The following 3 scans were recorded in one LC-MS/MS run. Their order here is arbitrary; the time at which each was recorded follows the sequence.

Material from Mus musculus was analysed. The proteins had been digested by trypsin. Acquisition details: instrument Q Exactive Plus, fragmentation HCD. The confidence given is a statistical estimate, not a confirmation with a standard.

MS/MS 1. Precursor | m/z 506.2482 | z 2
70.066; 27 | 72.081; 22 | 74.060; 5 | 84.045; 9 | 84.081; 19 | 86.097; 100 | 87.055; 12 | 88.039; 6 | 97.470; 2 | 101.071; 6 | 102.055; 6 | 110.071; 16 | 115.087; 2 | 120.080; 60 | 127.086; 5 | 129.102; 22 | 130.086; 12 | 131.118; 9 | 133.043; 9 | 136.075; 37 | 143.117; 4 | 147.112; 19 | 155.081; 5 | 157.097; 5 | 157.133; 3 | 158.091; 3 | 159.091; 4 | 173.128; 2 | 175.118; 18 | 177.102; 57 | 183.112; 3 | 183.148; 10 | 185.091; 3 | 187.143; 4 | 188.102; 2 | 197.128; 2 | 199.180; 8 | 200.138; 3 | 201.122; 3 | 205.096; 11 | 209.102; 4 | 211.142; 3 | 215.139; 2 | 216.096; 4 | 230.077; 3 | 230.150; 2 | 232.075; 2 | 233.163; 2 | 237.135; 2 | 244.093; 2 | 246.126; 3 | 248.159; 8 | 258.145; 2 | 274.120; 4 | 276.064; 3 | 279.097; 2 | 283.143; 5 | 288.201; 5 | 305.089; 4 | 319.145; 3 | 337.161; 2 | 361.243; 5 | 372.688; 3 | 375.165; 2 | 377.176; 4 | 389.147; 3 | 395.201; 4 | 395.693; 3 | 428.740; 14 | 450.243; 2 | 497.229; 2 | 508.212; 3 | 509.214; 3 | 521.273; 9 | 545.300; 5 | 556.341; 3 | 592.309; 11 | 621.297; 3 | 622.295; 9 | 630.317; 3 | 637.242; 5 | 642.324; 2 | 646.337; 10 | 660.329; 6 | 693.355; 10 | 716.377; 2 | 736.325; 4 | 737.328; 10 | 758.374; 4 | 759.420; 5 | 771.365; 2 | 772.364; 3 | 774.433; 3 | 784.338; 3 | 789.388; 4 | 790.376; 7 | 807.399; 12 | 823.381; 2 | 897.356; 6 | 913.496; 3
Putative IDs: {"GFNTAC(+57.02)LTK": "99%"}
What each peak is: 147.11 is y1, 248.16 is y2, 361.24 is y3, 521.27 is y4, 592.31 is y5, 693.36 is y6, 807.40 is y7, 205.10 is b2, 129.10 is y1-H2O, 130.09 is y1-NH3, 230.15 is y2-H2O, 789.39 is y7-H2O, 790.38 is y7-NH3, 395.20 is y7-H2O^2, 395.69 is y7-NH3^2, 177.10 is a2, 187.14 is int(LT-CO), 188.10 is int(NT-CO), 197.13 is int(LT-H2O), 215.14 is int(LT), 216.10 is int(NT), 232.08 is int(AC(+57.02)), 246.13 is int(C(+57.02)L-CO), 274.12 is int(C(+57.02)L), 375.17 is int(C(+57.02)LT), 74.06 is imm T, 84.08 is imm K-NH3, 86.10 is imm L/I, 87.06 is imm N, 120.08 is imm F, 133.04 is imm C(cam)
Eluted at 57.4 min

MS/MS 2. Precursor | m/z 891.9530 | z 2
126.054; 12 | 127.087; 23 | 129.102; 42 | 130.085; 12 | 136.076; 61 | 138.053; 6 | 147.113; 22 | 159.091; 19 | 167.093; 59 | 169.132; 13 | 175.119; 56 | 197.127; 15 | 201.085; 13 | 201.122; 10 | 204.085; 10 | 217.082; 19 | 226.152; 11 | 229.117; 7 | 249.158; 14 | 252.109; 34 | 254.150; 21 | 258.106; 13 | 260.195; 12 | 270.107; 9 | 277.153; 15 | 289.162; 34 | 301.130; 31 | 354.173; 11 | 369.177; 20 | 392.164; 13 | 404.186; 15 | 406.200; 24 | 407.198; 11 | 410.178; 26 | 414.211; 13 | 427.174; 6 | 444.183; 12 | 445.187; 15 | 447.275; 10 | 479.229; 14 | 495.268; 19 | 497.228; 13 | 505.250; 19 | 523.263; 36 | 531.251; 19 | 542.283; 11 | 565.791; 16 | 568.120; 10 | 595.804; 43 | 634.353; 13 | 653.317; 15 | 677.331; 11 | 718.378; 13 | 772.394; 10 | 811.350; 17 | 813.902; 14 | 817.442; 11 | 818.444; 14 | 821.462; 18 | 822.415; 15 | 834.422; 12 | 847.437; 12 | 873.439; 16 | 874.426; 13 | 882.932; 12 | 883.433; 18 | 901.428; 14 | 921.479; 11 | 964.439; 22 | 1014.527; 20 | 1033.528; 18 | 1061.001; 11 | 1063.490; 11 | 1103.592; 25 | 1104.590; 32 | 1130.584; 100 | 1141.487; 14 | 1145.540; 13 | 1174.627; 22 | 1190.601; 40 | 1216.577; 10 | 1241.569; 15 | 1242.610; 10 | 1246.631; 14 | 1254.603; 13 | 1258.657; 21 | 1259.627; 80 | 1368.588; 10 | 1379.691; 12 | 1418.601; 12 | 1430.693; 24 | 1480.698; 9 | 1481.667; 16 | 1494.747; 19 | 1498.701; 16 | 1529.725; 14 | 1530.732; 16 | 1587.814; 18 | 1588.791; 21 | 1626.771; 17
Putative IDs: {"(+57.02)-VPVGDQPPDIEYQIR": "85%"}
What each peak is: 175.12 is y1, 821.46 is y6, 1033.53 is y8, 1130.58 is y9, 565.79 is y9^2, 1258.66 is y10, 1430.69 is y12, 813.90 is y14^2, 254.15 is b2, 653.32 is b6, 847.44 is b8, 129.10 is a1, 226.15 is a2, 882.93 is parent-H2O^2, 883.43 is parent-NH3^2, 369.18 is int(PVGD), 406.20 is int(IEY), 136.08 is imm Y
Eluted at 93.8 min

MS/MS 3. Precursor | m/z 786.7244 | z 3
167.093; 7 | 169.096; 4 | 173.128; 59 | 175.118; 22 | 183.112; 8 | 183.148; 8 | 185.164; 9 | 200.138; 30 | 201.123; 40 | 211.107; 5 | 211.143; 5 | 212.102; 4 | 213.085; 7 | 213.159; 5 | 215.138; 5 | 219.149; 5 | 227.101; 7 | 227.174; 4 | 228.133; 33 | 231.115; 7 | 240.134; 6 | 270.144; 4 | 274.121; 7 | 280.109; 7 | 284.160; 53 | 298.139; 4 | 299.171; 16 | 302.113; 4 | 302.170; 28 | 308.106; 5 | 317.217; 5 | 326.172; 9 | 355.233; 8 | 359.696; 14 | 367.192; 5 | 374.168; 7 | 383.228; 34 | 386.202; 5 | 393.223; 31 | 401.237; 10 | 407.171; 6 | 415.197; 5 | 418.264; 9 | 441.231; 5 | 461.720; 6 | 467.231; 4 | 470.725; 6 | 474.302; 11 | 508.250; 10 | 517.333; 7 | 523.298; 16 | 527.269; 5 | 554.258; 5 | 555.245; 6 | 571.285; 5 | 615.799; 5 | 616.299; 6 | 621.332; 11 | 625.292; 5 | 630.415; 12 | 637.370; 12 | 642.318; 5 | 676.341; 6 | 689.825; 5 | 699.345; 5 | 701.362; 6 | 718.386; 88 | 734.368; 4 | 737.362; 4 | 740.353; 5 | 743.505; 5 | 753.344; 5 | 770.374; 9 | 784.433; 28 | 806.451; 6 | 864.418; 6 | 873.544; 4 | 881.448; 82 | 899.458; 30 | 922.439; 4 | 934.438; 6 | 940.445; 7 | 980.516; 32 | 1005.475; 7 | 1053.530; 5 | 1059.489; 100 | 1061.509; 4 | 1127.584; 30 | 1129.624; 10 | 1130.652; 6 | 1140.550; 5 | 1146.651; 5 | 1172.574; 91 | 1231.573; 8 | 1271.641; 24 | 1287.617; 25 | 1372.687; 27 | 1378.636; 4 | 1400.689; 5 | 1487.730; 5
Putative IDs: {"NLASGGAAGATSLC(+57.02)FVYPLDFAR": "99%"}
What each peak is: 175.12 is y1, 393.22 is y3, 508.25 is y4, 621.33 is y5, 718.39 is y6, 359.70 is y6^2, 881.45 is y7, 441.23 is y7^2, 980.52 is y8, 1127.58 is y9, 1287.62 is y10, 1400.69 is y11, 1487.73 is y12, 228.13 is b2, 299.17 is b3, 386.20 is b4, 571.29 is b7, 642.32 is b8, 699.35 is b9, 770.37 is b10, 1231.57 is b14, 1378.64 is b15, 701.36 is y6-NH3, 864.42 is y7-NH3, 211.11 is b2-NH3, 554.26 is b7-NH3, 625.29 is b8-NH3, 753.34 is b10-NH3, 940.45 is b12-H2O, 1053.53 is b13-H2O, 200.14 is a2, 284.16 is int(TSL-H2O), 302.17 is int(TSL), 326.17 is int(PLD), 407.17 is int(C(+57.02)FV)
Eluted at 155.5 min